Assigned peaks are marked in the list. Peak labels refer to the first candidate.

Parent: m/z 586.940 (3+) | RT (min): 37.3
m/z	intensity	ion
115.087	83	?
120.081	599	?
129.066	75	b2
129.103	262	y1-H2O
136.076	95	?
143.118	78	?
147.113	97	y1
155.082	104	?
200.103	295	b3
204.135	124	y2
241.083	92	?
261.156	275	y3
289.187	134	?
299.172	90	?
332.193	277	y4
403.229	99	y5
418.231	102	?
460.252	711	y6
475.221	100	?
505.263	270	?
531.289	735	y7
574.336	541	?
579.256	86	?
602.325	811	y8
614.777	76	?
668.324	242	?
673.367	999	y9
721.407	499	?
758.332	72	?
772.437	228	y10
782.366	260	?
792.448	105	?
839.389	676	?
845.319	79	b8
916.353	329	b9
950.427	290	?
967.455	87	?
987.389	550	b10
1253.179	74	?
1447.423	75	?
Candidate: GAAEEEEEAAVAAAGAAGGK
P(correct): 90%
Modified residues: none
Molecular formula: C71H115N21O31
Explained intensity: 55%
Organism: Homo sapiens

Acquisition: Sampled organism(s): Homo sapiens. Ion dissociation was performed by HCD.